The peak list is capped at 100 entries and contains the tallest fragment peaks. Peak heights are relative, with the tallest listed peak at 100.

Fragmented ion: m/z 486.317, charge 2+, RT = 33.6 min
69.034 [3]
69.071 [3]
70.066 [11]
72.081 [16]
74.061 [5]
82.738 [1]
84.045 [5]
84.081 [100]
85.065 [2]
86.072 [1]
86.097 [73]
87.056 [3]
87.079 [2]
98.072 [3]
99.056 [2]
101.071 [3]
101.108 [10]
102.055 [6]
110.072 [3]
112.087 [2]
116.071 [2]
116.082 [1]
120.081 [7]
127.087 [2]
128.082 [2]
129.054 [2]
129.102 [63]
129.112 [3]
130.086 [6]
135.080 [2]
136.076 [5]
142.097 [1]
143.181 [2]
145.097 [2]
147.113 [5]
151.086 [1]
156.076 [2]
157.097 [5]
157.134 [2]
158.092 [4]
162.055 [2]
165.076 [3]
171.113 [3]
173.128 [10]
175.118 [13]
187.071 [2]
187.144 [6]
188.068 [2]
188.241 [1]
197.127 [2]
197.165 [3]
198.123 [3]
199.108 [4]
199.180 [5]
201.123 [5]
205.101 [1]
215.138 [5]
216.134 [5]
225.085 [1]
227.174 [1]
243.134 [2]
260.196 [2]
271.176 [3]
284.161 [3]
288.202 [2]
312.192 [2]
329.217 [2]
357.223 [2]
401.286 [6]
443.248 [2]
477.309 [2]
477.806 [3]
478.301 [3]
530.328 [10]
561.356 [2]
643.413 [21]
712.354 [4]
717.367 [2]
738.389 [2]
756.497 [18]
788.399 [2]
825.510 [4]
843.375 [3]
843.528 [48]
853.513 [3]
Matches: {"KSIIELLR": "very high"}
PTMs: none | Cleavages seen: 7 of 7 | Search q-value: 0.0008 | Protein: branched-chain-amino-acid transaminase (ilvE, E6MI86) | Protein positions: 260-267 | Taxon: Pseudoramibacter alactolyticus | Order not shown by the fragments: none
Matched peaks: y1+ +R at 175.118, y2+ +L at 288.202, y3+ +L at 401.286, y4+ +E at 530.328, y5+ +I at 643.413, y6+ +I at 756.497, y7+ +S at 843.528, b2+ +KS at 216.134, b3+ +I at 329.217, y1-NH3+ at 158.092, y2-NH3+ at 271.176, y7-H2O+ at 825.510, b2-H2O+ at 198.123, b2-NH3+ at 199.108, b3-NH3+ at 312.192, a1+ at 101.108, parent-H2O++ at 477.309, parent-NH3++ at 477.806, internal-SIIE at 443.248, E-H2O immonium at 84.045, K-NH3 immonium at 84.081, L/I immonium at 86.097, E immonium at 102.055, R-NH3 immonium at 112.087, R immonium at 129.112

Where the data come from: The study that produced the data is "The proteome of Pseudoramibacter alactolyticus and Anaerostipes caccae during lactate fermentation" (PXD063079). The study's record names Anaerostipes caccae and Pseudoramibacter alactolyticus. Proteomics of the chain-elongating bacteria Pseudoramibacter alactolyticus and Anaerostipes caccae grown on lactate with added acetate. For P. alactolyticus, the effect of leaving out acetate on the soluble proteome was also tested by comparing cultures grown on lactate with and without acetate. The sample: material: cells; time: mid-exponential phase. The proteins were cleaved with trypsin. Fragmentation by HCD; spectra measured on Q Exactive.